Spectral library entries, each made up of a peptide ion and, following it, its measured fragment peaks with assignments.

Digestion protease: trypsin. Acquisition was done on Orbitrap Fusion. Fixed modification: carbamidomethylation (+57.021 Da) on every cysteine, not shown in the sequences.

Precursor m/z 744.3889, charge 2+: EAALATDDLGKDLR
120.081=404
129.102=59
157.133=100 int AL-CO
173.092=184 a(2)
173.128=66
173.563=81
175.119=104 y(1)
183.076=96 b(2)-H2O
183.112=55
185.129=125 int AL
201.087=395 b(2)
201.123=82
219.149=623
226.118=168
242.114=59
247.144=427
254.113=201 b(3)-H2O
254.150=55
256.166=61 int AAL
272.124=705 b(3)
288.203=999 y(2)
316.114=108
339.201=130
343.162=142
357.213=87 a(4)
367.197=126 b(4)-H2O
385.207=116 b(4)
403.230=92 y(3)
416.160=65
438.236=55 b(5)-H2O
503.295=98
516.769=95 y(9)^2+
543.283=69 b(11)^2+
552.287=151 y(10)^2+
588.346=248 y(5)
608.832=151 y(11)^2+
615.318=53
619.834=66
644.352=161 y(12)^2+
689.356=149
701.429=314 y(6)
735.385=101 p-H2O^2+
816.373=58
816.457=280 y(7)
818.403=69
841.932=92
915.467=53
919.453=113
929.460=73
931.483=360 y(8)
944.486=65
992.501=101
1032.531=776 y(9)
1049.502=55
1085.557=92 b(11)
1103.569=985 y(10)
1180.530=78
1200.573=83 b(12)
1216.652=231 y(11)
1287.690=82 y(12)
1351.580=107
1352.580=129
1451.654=58
1452.666=60
Match confidence: confident